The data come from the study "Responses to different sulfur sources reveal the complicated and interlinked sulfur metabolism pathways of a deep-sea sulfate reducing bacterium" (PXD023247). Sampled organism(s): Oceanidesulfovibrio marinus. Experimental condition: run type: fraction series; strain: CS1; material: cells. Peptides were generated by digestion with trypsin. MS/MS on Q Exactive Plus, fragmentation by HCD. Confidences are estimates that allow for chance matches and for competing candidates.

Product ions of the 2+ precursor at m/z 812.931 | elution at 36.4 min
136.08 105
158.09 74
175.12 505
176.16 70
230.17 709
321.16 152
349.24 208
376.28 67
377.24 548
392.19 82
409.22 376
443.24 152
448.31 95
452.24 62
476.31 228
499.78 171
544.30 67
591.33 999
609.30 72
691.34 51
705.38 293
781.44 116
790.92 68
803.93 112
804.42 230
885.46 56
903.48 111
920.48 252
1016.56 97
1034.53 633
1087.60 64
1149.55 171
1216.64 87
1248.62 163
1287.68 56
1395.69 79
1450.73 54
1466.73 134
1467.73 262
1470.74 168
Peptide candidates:
* (+229.16)-FVDNPTIAEAYR (99%)
Elemental formula: C71[13C]4H114N17[15N]O22; Calculated monoisotopic mass: 1623.8460 Da; Explained intensity: 81%; Backbone bonds with an ion: 10 of 11; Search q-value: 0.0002; Organism: Oceanidesulfovibrio marinus; Neutral mass: 1623.847 Da
Ion assignments:
136.08	imm. Y
158.09	y1-NH3
175.12	y1
230.17	intact tag
321.16	y2-NH3
349.24	a1
377.24	b1
392.19	y3-NH3
409.22	y3
448.31	a2
476.31	b2
591.33	b3
609.30	y5
705.38	b4
803.93	precursor-H2O(2+)
804.42	precursor-NH3(2+)
885.46	b6-H2O
903.48	b6
920.48	y8
1016.56	b7
1034.53	y9
1087.60	b8
1149.55	y10
1216.64	b9
1248.62	y11
1287.68	b10